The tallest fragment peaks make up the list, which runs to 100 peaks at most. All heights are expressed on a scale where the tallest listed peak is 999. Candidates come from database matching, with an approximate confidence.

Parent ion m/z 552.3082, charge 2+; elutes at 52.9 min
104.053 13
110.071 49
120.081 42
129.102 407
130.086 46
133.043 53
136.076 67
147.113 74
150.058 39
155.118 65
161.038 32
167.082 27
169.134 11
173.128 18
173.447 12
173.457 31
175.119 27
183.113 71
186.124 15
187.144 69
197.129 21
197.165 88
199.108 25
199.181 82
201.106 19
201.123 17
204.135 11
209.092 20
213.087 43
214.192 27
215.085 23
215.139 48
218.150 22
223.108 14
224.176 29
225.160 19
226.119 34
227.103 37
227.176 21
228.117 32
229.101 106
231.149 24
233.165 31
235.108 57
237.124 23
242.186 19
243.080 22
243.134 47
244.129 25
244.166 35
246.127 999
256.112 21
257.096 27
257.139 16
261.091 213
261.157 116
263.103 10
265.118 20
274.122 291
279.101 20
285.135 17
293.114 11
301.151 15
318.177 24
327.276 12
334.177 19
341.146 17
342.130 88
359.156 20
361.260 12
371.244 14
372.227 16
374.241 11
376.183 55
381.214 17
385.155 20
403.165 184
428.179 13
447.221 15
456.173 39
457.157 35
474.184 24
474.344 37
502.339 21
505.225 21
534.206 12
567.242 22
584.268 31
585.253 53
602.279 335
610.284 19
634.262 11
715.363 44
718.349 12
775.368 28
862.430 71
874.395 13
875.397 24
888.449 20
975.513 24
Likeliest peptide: KIFLPEDNK
Estimated probability: 99%
Mods: none | Molecular formula: C51H82N12O15 | Mass error: -0.4 ppm | Backbone bonds with an ion: 8 of 8 | Protein match: MORN repeat protein (HMPREF0397_1313, D5RDM8) | Organism: Fusobacterium nucleatum | Order not shown by the fragments: none
Matched peaks: 147.113 [y1], 261.157 [y2], 376.183 [y3], 505.225 [y4], 602.279 [y5], 715.363 [y6], 862.430 [y7], 975.513 [y8], 242.186 [b2], 502.339 [b4], 129.102 [y1-H2O], 130.086 [y1-NH3], 244.129 [y2-NH3], 359.156 [y3-NH3], 584.268 [y5-H2O], 585.253 [y5-NH3], 224.176 [b2-H2O], 225.160 [b2-NH3], 371.244 [b3-H2O], 372.227 [b3-NH3], 214.192 [a2], 361.260 [a3], 474.344 [a4], 342.130 [PED internal], 374.241 [IFL internal], 456.173 [PEDN internal], 120.081 [imm. F]

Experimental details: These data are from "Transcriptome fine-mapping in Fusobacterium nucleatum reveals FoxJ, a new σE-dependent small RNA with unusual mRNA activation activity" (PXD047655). The specimen is from Fusobacterium nucleatum subsp. nucleatum ATCC 23726. Recorded for this sample: strain: ATCC 23726; material: cells; genome: NZ_CP028109.1. Protease for the digest: trypsin. Tandem mass spectra were obtained on Orbitrap Fusion by means of HCD fragmentation.